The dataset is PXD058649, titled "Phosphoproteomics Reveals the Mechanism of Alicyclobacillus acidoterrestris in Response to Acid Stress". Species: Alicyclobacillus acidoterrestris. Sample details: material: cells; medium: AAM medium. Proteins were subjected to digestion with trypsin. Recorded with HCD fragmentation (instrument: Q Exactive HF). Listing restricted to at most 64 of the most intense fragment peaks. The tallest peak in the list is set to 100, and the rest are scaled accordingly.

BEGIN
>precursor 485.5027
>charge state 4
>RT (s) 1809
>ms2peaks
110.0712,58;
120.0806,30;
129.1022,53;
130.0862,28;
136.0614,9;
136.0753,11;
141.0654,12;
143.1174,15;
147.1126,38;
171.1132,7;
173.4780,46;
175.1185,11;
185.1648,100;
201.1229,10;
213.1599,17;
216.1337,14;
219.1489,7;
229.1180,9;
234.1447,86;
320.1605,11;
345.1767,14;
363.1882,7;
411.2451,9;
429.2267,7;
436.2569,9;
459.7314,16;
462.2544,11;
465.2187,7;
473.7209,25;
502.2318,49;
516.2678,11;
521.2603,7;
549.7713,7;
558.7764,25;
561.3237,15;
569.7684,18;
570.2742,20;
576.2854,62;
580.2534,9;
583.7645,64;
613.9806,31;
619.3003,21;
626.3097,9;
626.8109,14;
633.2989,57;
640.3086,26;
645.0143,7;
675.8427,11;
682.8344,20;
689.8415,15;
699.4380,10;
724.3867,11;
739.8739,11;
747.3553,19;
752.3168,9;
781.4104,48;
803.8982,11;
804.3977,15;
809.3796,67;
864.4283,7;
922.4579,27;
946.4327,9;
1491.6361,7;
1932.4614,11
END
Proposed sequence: VISTRFTTDHGYVVESK
Certainty: 0.99
PTMs: none
Molecular formula: C86H135N23O28
Share of listed intensity explained: 50%
Peaks accounted for: 110.0712 imm(H), 120.0806 imm(F), 129.1022 y1-H2O, 130.0862 y1-NH3, 136.0753 imm(Y), 147.1126 y1, 185.1648 a2, 201.1229 IS internal, 213.1599 b2, 216.1337 y2-H2O, 229.1180 VE internal, 234.1447 y2, 320.1605 GYV internal, 345.1767 y3-H2O, 363.1882 y3, 462.2544 y4, 558.7764 y10-H2O++, 561.3237 y5, 576.2854 y15+++, 613.9806 y16+++, 682.8344 y12-H2O++, 689.8415 b12++, 724.3867 y6, 781.4104 y7